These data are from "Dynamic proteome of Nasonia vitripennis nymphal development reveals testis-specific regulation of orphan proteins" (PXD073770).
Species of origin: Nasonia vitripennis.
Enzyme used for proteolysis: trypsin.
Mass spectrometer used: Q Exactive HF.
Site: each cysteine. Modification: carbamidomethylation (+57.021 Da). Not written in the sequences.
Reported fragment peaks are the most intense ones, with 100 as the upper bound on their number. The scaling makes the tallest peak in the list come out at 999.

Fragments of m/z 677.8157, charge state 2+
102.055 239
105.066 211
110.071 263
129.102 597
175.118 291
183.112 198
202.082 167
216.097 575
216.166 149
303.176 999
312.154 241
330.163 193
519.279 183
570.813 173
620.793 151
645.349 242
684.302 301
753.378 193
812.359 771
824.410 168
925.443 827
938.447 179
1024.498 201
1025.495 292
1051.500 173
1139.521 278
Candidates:
#1 SQNSNASFGEVSK: very strong, 99%
Elemental formula: C55H87N17O23 | Bond coverage: 6 of 12 | Order not fixed by the main ion series: S1-Q2, S7-F8, G9-K13
Fragment ions: imm. E 102.055, y1-H2O 129.102, b2 216.097, y5 519.279, y7 753.378, y8 824.410, y9 938.447, y10 1025.495, y11 1139.521
Looks chimeric with: LSEVLQEHDQR, charge 2, m/z 677.34; its peaks: y1 175.118, y2 303.176, b3 330.163, y5 684.302, y6 812.359, y7 925.443, b9 1051.500